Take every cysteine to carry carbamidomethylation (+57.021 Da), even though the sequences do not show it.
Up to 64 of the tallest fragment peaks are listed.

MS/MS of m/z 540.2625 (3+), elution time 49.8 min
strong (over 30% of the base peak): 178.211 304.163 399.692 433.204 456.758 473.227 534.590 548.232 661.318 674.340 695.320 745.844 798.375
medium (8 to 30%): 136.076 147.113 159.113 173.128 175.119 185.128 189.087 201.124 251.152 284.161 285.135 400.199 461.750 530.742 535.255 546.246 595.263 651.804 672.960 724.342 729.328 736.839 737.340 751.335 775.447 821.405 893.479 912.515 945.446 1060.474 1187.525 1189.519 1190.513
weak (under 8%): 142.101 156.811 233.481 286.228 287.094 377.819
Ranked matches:
1) KTSLEDFHLDEER 0.99
Modified residues: none
Intensity explained: 70%
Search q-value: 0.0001
Precursor neutral mass: 1617.766 Da
Order not shown by the fragments: none
Identified fragments:
int. SL-CO 173.128
y1 175.119
int. TS 189.087
int. SL 201.124
int. HL 251.152
int. FH 285.135
y2 304.163
y6^2 399.692
y3 433.204
y7^2 473.227
y8^2 530.742
p-NH3^3 534.590
y4 548.232
y9^2 595.263
y10^2 651.804
y5 661.318
b6 674.340
y11^2 695.320
y12-H2O^2 736.839
y12-H2O^2 13C 737.340
y12^2 745.844
y6 798.375
b7 821.405
y7 945.446
y8 1060.474
y9 1189.519
y9 13C 1190.513

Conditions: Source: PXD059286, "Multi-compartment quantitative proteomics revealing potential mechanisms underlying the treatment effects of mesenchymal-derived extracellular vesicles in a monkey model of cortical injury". Sampled organism(s): Macaca mulatta. Digested with trypsin. Setup: Orbitrap Fusion Lumos, HCD.